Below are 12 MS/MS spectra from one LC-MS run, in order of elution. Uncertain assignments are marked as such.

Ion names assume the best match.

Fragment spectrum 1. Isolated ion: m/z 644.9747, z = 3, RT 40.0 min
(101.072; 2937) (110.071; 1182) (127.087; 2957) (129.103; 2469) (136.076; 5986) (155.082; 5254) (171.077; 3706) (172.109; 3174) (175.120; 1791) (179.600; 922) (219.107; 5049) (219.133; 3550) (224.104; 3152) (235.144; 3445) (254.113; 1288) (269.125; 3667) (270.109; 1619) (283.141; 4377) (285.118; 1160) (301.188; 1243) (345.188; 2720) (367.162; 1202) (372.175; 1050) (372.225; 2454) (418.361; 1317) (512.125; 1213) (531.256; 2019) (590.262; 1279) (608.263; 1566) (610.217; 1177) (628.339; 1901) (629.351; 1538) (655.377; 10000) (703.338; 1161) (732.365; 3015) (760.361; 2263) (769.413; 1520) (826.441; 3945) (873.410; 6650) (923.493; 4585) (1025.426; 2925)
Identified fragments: [(301.188, "y3"), (372.225, "y4"), (655.377, "y7"), (769.413, "y8"), (826.441, "y9"), (923.493, "y10"), (270.109, "b3"), (608.263, "b7"), (129.103, "y1-H2O"), (590.262, "b7-H2O"), (269.125, "internal PGN"), (283.141, "internal GPAG"), (285.118, "internal GNP[+15.9949]")]
Proposed sequence: DGPP[+15.9949]GPAGNSGSPGNP[+15.9949]GIAGPK (prob. 0.35)

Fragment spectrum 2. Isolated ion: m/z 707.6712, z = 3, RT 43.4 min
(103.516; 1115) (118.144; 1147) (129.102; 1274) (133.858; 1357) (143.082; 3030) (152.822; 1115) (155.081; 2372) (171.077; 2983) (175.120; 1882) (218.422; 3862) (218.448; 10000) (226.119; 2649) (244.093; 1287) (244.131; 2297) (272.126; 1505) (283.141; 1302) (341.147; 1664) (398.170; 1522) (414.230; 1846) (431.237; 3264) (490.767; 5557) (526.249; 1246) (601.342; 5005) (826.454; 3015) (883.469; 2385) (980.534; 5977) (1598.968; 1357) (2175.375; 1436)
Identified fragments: [(175.120, "y1"), (431.237, "y4"), (601.342, "y6"), (826.454, "y8"), (883.469, "y9"), (980.534, "y10"), (490.767, "y10²⁺"), (226.119, "internal GPA"), (244.093, "internal GAD"), (272.126, "internal P[+15.9949]GT"), (283.141, "internal GPQ"), (341.147, "internal ADGP")]
Proposed sequence: GSP[+15.9949]GADGPAGSP[+15.9949]GTPGPQGIAGQR (prob. 0.35)

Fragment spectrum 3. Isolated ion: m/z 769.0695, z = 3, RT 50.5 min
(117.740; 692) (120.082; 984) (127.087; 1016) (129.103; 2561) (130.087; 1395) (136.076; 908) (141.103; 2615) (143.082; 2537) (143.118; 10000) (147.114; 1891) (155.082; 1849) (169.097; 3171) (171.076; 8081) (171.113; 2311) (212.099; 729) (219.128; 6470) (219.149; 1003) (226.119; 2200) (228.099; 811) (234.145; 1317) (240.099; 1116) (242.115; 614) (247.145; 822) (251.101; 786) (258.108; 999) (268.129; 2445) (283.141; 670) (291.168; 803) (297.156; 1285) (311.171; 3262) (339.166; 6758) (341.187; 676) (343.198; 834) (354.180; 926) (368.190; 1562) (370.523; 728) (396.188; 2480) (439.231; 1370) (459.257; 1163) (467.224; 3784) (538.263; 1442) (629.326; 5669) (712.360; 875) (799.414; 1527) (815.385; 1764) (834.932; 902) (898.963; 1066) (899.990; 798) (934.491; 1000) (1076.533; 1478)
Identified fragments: [(147.114, "y1"), (234.145, "y2"), (291.168, "y3"), (459.257, "y5"), (629.326, "y7"), (815.385, "y9"), (799.414, "y18²⁺"), (834.932, "y19²⁺"), (898.963, "y21²⁺"), (934.491, "y22²⁺"), (171.113, "b2"), (341.187, "b4"), (129.103, "y1-H2O"), (130.087, "y1-NH3"), (143.118, "a2"), (226.119, "internal GPA"), (268.129, "internal P[+15.9949]GP"), (283.141, "internal GPAG"), (297.156, "internal PAGA"), (339.166, "internal P[+15.9949]GPA"), (396.188, "internal P[+15.9949]GPAG"), (467.224, "internal P[+15.9949]GPAGA")]
Proposed sequence: GIP[+15.9949]GPAGAAGATGARGLVGEP[+15.9949]GPAGSK (prob. 0.35)

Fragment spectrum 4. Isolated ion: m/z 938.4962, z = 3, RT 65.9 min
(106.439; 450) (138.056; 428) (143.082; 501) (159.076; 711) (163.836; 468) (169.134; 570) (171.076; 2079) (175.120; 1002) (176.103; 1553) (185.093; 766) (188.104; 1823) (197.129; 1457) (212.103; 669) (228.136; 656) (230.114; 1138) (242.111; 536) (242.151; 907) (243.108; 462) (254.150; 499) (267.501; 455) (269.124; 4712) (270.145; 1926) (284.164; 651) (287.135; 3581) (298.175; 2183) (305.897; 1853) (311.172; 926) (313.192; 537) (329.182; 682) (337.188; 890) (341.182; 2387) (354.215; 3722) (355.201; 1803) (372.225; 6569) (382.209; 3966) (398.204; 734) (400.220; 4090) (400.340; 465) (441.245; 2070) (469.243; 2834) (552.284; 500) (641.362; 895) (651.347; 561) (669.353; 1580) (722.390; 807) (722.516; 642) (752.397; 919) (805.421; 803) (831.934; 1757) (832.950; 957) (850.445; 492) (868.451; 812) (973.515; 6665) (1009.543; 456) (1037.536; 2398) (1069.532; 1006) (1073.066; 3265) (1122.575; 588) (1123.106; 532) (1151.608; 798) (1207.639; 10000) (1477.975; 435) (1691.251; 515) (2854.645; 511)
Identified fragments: [(175.120, "y1"), (1069.532, "y13"), (831.934, "y19²⁺"), (973.515, "y22²⁺"), (1037.536, "y24²⁺"), (1073.066, "y25²⁺"), (1122.575, "y26²⁺"), (1207.639, "y28²⁺"), (230.114, "b3"), (287.135, "b4"), (400.220, "b5"), (669.353, "b8"), (868.451, "b11"), (1151.608, "b14"), (212.103, "b3-H2O"), (269.124, "b4-H2O"), (382.209, "b5-H2O"), (552.284, "b7-H2O"), (651.347, "b8-H2O"), (722.390, "b9-H2O"), (850.445, "b11-H2O"), (372.225, "a5"), (641.362, "a8"), (143.082, "internal AA"), (159.076, "internal TG"), (171.076, "internal P[+15.9949]G"), (185.093, "internal AP[+15.9949]"), (228.136, "internal GVA"), (270.145, "internal P[+15.9949]GV"), (341.182, "internal GLP[+15.9949]G"), (398.204, "internal P[+15.9949]GVAG"), (469.243, "internal P[+15.9949]GVAGA")]
Proposed sequence: GATGLP[+15.9949]GVAGAP[+15.9949]GLP[+15.9949]GPRGIP[+15.9949]GPAGAAGATGAR (prob. 0.35)

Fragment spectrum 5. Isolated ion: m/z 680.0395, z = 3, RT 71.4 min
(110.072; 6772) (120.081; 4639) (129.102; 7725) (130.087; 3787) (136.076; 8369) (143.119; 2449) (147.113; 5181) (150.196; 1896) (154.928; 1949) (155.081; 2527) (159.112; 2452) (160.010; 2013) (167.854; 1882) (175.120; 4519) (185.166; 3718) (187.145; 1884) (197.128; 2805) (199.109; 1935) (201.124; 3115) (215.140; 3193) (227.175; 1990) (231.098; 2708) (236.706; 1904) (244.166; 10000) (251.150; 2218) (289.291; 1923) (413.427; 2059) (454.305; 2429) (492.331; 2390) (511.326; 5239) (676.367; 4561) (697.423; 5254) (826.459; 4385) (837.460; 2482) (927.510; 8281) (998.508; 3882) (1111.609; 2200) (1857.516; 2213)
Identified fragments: [(147.113, "y1"), (244.166, "y2"), (454.305, "y4"), (511.326, "y5"), (697.423, "y7"), (826.459, "y8"), (927.510, "y9"), (492.331, "b4"), (998.508, "b8"), (129.102, "y1-H2O"), (130.087, "y1-NH3"), (155.081, "internal GP"), (187.145, "internal LT-CO"), (197.128, "internal LT-H2O"), (215.140, "internal LT"), (231.098, "internal TE"), (251.150, "internal LH"), (110.072, "imm H"), (136.076, "imm Y")]
Proposed sequence: KLHINYNN[+0.9840]LTESVGPLPK (prob. 0.40); else KLHINYN[+0.9840]NLTESVGPLPK (prob. 0.30); else KLHIN[+0.9840]YNNLTESVGPLPK (prob. 0.15)

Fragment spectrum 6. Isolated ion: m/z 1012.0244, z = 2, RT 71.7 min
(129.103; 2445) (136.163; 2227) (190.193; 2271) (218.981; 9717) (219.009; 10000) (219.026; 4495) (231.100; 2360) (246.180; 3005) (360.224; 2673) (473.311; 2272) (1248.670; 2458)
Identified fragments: [(246.180, "y2"), (360.224, "y3"), (473.311, "y4"), (1248.670, "y10"), (231.100, "b2"), (129.103, "y1-H2O")]
Proposed sequence: TETEGQKLEYEQLLNVK with an M+1 precursor (prob. 0.90)

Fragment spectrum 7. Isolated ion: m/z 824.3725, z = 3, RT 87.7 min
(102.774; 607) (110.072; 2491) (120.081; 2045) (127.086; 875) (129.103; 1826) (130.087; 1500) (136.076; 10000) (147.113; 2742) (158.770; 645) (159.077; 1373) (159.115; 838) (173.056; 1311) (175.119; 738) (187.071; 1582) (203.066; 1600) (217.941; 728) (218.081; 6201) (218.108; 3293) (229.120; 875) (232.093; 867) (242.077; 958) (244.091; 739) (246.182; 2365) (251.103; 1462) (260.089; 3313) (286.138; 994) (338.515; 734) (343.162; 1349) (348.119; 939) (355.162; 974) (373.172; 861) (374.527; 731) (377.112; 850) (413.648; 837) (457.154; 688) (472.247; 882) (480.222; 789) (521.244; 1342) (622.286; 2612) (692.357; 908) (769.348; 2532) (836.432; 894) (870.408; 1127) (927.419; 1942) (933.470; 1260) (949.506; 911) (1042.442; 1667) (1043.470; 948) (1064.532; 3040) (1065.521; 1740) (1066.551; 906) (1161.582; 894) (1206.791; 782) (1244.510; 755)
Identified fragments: [(147.113, "y1"), (246.182, "y2"), (521.244, "y4"), (622.286, "y5"), (769.348, "y6"), (870.408, "y7"), (927.419, "y8"), (1042.442, "y9"), (1244.510, "y11"), (173.056, "b2"), (260.089, "b3"), (373.172, "b4"), (472.247, "b5"), (836.432, "b8"), (949.506, "b9"), (1064.532, "b10"), (129.103, "y1-H2O"), (130.087, "y1-NH3"), (242.077, "b3-H2O"), (355.162, "b4-H2O"), (232.093, "a3"), (159.077, "internal GT"), (203.066, "internal SD"), (229.120, "internal LD"), (251.103, "internal YS"), (343.162, "internal NLD"), (377.112, "internal TC[+57.0215]D"), (480.222, "internal HNLD"), (110.072, "imm H"), (120.081, "imm F"), (136.076, "imm Y")]
Proposed sequence: DGSIVIHNLDYSDN[+0.9840]GTFTC[+57.0215]DVK (prob. 0.90)

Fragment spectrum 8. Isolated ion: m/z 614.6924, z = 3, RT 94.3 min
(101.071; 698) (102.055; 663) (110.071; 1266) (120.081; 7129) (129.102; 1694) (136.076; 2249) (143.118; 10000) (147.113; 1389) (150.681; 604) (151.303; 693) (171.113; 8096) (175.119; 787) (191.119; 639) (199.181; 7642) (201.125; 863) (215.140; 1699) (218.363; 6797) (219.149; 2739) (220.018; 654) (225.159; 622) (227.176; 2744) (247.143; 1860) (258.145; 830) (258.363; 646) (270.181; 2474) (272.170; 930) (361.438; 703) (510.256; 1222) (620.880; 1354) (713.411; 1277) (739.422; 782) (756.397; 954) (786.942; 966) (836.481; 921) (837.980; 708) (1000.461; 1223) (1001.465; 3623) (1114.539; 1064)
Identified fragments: [(175.119, "y1"), (272.170, "y2"), (713.411, "y13²⁺"), (786.942, "y14²⁺"), (836.481, "y15²⁺"), (171.113, "b2"), (270.181, "b3"), (739.422, "y6-NH3"), (143.118, "a2"), (199.181, "internal LL-CO"), (201.125, "internal SL"), (215.140, "internal LT"), (219.149, "internal VF-CO"), (227.176, "internal LL"), (247.143, "internal VF"), (258.145, "internal GSL"), (101.071, "imm Q"), (120.081, "imm F")]
Proposed sequence: AVVFAN[+0.9840]GSLLLTQVRPR (prob. 0.70); else AVVFANGSLLLTQ[+0.9840]VRPR (prob. 0.15)

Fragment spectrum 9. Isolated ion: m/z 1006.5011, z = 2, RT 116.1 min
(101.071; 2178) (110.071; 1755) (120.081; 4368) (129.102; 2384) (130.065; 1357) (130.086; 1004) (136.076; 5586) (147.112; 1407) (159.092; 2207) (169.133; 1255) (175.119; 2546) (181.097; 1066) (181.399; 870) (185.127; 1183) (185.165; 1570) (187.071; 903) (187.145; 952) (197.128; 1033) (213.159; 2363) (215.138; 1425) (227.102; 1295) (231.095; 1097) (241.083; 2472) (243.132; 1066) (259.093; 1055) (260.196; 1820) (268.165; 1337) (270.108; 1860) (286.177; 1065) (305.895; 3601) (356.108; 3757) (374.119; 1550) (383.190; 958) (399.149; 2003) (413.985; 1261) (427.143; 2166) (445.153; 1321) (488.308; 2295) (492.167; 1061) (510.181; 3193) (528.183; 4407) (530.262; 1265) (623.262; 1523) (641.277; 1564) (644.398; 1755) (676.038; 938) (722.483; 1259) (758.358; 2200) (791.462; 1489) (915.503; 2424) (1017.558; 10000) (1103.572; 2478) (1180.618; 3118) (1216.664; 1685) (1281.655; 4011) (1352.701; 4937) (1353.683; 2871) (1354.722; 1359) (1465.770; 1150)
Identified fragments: [(147.112, "y1"), (260.196, "y2"), (488.308, "y4"), (644.398, "y6"), (791.462, "y7"), (1017.558, "y9"), (1180.618, "y10"), (1281.655, "y11"), (1352.701, "y12"), (1465.770, "y13"), (259.093, "b2"), (374.119, "b3"), (445.153, "b4"), (129.102, "y1-H2O"), (130.086, "y1-NH3"), (241.083, "b2-H2O"), (356.108, "b3-H2O"), (427.143, "b4-H2O"), (528.183, "b5-H2O"), (641.277, "b6-H2O"), (231.095, "a2"), (185.127, "internal IA"), (185.165, "internal VL-CO"), (187.071, "internal N[+0.9840]A"), (187.145, "internal TI-CO"), (197.128, "internal TI-H2O"), (213.159, "internal VL"), (215.138, "internal TI"), (227.102, "internal PE"), (268.165, "internal ATI-H2O"), (286.177, "internal ATI"), (530.262, "internal PEFGV"), (120.081, "imm F"), (136.076, "imm Y")]
Proposed sequence: EEN[+0.9840]ATIATYPEFGVLDLK with an M+1 precursor (prob. 0.90)

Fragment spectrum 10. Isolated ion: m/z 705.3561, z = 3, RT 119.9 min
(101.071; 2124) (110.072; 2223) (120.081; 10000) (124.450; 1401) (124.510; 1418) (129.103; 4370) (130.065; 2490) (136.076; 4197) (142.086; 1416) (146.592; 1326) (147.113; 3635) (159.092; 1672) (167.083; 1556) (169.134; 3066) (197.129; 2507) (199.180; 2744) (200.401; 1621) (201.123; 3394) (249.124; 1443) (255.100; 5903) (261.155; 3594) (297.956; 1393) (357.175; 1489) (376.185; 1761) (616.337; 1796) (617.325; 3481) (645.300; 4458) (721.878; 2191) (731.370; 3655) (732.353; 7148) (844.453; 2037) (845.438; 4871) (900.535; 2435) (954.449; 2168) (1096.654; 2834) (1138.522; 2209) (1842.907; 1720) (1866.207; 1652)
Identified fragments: [(147.113, "y1"), (261.155, "y2"), (376.185, "y3"), (617.325, "y5"), (732.353, "y6"), (845.438, "y7"), (197.129, "b2"), (645.300, "b5"), (954.449, "b8"), (129.103, "y1-H2O"), (1138.522, "b10-H2O"), (169.134, "a2"), (357.175, "internal DLQ"), (101.071, "imm Q"), (120.081, "imm F"), (159.092, "imm W")]
Proposed sequence: VPWDFPPDTTLLDLQN[+0.9840]NK (prob. 0.90); else VPWDFPPDTTLLDLQNN[+0.9840]K (prob. 0.05)

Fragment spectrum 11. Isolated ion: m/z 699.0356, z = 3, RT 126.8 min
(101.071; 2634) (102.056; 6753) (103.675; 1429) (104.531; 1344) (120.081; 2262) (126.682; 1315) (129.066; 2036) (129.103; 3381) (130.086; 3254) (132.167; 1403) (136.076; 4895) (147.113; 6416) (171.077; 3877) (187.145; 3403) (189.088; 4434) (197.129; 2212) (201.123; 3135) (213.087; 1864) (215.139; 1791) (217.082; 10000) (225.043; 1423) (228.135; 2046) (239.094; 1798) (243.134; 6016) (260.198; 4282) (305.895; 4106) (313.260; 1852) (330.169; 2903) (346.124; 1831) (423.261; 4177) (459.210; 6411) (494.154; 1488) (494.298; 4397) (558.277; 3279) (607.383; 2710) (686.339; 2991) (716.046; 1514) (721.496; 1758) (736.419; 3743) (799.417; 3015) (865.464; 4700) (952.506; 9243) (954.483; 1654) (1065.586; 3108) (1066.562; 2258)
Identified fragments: [(147.113, "y1"), (260.198, "y2"), (423.261, "y3"), (494.298, "y4"), (607.383, "y5"), (736.419, "y6"), (865.464, "y7"), (952.506, "y8"), (1065.586, "y9"), (217.082, "b2"), (330.169, "b3"), (459.210, "b4"), (558.277, "b5"), (686.339, "b6"), (799.417, "b7"), (129.103, "y1-H2O"), (130.086, "y1-NH3"), (189.088, "a2"), (187.145, "internal TL-CO"), (197.129, "internal TL-H2O"), (201.123, "internal LS"), (215.139, "internal TL"), (228.135, "internal VQ"), (243.134, "internal LE"), (346.124, "internal SEE"), (101.071, "imm Q"), (102.056, "imm E"), (136.076, "imm Y")]
Proposed sequence: TDLEVQLETLSEELAYLK with an M+1 precursor (prob. 0.99)

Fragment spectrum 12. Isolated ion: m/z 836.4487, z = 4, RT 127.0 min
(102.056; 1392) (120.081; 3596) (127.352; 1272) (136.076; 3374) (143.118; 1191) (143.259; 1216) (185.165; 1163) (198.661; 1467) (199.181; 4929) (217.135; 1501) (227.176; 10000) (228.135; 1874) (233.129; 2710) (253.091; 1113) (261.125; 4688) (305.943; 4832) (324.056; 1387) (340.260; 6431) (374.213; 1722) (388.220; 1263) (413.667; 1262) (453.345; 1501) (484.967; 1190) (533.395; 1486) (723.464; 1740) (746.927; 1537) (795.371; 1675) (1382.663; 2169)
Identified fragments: [(1382.663, "y12"), (227.176, "b2"), (340.260, "b3"), (453.345, "b4"), (199.181, "a2"), (228.135, "internal LN"), (233.129, "internal PY-CO"), (261.125, "internal PY"), (374.213, "internal IIM[+15.9949]"), (102.056, "imm E"), (136.076, "imm Y")]
Proposed sequence: ILLLPYVSSELNMIIM[+15.9949]LPDEHVELSTVEK with an M+1 precursor (prob. 0.25); else ILLLPYVSSELNM[+15.9949]IIMLPDEHVELSTVEK with an M+1 precursor (prob. 0.20); else ILLLP[+15.9949]YVSSELNMIIMLPDEHVELSTVEK with an M+1 precursor (prob. 0.10)

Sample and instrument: This one is from Mus musculus. Conditions of this sample: material: back skin; extract: enzymatic decellularization (phospholipase A2). Cleavage enzyme: trypsin. Tandem mass spectra were obtained on Q Exactive HF.